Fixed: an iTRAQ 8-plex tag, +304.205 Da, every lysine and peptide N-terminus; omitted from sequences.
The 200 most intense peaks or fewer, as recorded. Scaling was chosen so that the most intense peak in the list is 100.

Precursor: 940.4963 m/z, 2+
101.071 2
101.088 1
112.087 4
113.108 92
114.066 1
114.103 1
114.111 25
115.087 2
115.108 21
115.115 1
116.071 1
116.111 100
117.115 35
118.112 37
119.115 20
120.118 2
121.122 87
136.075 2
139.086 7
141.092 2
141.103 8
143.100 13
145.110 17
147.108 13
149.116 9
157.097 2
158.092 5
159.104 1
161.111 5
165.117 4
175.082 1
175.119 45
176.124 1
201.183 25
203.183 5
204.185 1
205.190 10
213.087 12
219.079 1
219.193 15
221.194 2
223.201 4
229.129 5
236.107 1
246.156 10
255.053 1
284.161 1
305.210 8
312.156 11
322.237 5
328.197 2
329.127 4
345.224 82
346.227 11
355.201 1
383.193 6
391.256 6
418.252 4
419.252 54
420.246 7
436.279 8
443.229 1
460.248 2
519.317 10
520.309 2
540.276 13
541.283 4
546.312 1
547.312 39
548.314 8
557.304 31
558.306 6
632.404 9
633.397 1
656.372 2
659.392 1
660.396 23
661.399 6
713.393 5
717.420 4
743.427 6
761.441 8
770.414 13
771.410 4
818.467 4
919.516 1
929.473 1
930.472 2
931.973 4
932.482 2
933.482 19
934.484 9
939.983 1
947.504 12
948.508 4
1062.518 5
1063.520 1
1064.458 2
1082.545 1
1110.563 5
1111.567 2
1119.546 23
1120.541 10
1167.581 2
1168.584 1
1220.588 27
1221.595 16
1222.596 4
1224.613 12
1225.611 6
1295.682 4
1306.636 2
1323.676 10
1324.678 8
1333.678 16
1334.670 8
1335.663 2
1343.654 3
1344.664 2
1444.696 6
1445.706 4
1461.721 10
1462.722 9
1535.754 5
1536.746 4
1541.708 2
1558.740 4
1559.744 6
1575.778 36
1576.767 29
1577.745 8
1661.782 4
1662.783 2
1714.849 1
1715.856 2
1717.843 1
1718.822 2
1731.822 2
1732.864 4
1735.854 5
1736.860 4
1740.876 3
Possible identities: {"NQLTGEYGGVPDVAR": "confident, 99%"}
PTMs: only the fixed ones; Formula: C74[13C]7H130N23[15N]O27; Precursor mass error: +2.0 ppm; Share of listed intensity explained: 78%; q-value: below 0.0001; Protein's organism: Acanthochromis polyacanthus; Measured neutral mass: 1878.978 Da; Residues the ladder does not order: none
Assigned peaks:
m/z 116.111: reporter ion
m/z 113.108: reporter ion
m/z 121.122: reporter ion
m/z 345.224: y3
m/z 419.252: b1
m/z 175.119: y1
m/z 547.312: b2
m/z 118.112: reporter ion
m/z 117.115: reporter ion
m/z 557.304: y5
m/z 1220.588: y12
m/z 114.111: reporter ion
m/z 1119.546: y11
m/z 660.396: b3
m/z 115.108: reporter ion
m/z 119.115: reporter ion
m/z 933.482: y9
m/z 1333.678: y13
m/z 1221.595: y12 isotope
m/z 770.414: y8
m/z 540.276: y5-NH3
m/z 1224.613: b9
m/z 947.504: b6
m/z 213.087: int PD
m/z 312.156: int VPD
m/z 346.227: y3 isotope
m/z 1323.676: b10
m/z 519.317: a2
m/z 1120.541: y11 isotope
m/z 246.156: y2
m/z 1461.721: y14
m/z 934.484: y9 isotope
m/z 1462.722: y14 isotope
m/z 632.404: a3
m/z 1334.670: y13 isotope
m/z 548.314: b2 isotope
m/z 1324.678: b10 isotope
m/z 305.210: cleaved tag
m/z 761.441: b4
m/z 558.306: y5 isotope
m/z 391.256: a1
m/z 1444.696: y14-NH3
m/z 1225.611: b9 isotope
m/z 661.399: b3 isotope
m/z 383.193: int PDVA
m/z 743.427: b4-H2O
m/z 1110.563: b7
m/z 1535.754: b12
m/z 1062.518: y10
m/z 713.393: y7
m/z 158.092: y1-NH3
m/z 229.129: y2-NH3
m/z 948.508: b6 isotope
m/z 1536.746: b12 isotope
m/z 931.973: p-NH3++
m/z 1222.596: y12 2nd isotope
m/z 112.087: immonium R-NH3
m/z 771.410: y8 isotope
m/z 1295.682: a10
m/z 818.467: b5
m/z 1445.706: y14-NH3 isotope
m/z 541.283: y5-NH3 isotope
m/z 157.097: int GV
m/z 328.197: y3-NH3
m/z 120.118: reporter ion
m/z 136.075: immonium Y
m/z 656.372: y6
m/z 930.472: b6-NH3
m/z 460.248: y4
m/z 1335.663: y13 2nd isotope
m/z 1167.581: b8
m/z 101.071: immonium Q
m/z 1306.636: b10-NH3
m/z 1111.567: b7 isotope
m/z 932.482: p-NH3++ isotope
m/z 919.516: a6
m/z 1063.520: y10 isotope
m/z 115.115: reporter ion
m/z 114.103: reporter ion
m/z 1168.584: b8 isotope
m/z 443.229: y4-NH3
m/z 176.124: y1 isotope

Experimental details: The sample derives from Acanthochromis polyacanthus. Experimental condition: material: whole brain; time: juvenile, 5 weeks old; extract: protein, tryptic peptides, SCX fractionated; mixed channels: control and elevated CO2 (short-term, long-term, inter-generational) for sensitive and tolerant parental phenotypes. The protease used was trypsin. Instrument: Q Exactive HF.